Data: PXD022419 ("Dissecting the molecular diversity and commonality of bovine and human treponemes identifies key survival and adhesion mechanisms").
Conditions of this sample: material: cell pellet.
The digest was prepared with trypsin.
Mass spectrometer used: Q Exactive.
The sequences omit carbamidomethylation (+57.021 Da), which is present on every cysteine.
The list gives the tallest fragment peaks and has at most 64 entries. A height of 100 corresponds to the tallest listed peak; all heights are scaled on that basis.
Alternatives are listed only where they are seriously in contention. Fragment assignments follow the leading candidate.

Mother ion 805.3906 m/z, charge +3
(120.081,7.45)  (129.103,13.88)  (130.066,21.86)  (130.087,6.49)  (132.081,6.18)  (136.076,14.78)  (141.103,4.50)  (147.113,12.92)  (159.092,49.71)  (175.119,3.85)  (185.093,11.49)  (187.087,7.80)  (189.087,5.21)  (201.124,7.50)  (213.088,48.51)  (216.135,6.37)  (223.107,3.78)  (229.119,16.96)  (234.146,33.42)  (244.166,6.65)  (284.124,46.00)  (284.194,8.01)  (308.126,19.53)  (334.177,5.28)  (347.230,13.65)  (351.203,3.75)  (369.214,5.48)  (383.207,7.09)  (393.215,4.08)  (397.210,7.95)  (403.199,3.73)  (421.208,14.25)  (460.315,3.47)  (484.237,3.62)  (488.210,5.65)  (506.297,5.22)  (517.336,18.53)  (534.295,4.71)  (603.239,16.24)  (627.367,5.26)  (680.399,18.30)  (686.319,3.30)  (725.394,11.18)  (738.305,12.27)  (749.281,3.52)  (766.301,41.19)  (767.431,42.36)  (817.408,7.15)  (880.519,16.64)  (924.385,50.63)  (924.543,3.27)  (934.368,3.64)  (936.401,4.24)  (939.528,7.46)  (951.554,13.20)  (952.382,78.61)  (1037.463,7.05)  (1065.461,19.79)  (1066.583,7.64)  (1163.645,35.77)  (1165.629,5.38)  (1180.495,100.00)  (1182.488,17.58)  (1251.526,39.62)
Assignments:
mz,ion
147.11,y1+ +K
234.15,y2+ +S
347.23,y3+ +I
460.32,y4+ +L
517.34,y5+ +G
680.40,y6+ +Y
767.43,y7+ +S
880.52,y8+ +L
951.55,y9+ +A
1066.58,y10+ +D
488.21,b4+
603.24,b5+ +D
766.30,b6+ +Y
952.38,b7+ +W
1065.46,b8+ +L
1180.50,b9+ +D
1251.53,b10+ +A
129.10,y1-H2O+
130.09,y1-NH3+
216.14,y2-H2O+
749.28,b6-NH3+
934.37,b7-H2O+
189.09,a2+
738.31,a6+
924.39,a7+
185.09,int. PD-CO
201.12,int. LS
213.09,int. PD
229.12,int. LD
284.12,int. DAP
308.13,int. SYG
334.18,int. YGL
397.21,int. LDAP
421.21,int. LSYG
136.08,immonium Y
159.09,immonium W
Top hit: DTDRDYWLDAPDALSYGLISK 99%
Formula: C108H160N26O37 | Error: +2.6 ppm | Bonds covered: 17 of 20 | Protein match: ATP-dependent Clp protease proteolytic subunit (clpP, A0A0B7GZ26) | Location: 166-186 | Observed mass: 2413.150 Da | Residues the ladder does not order: D1-R4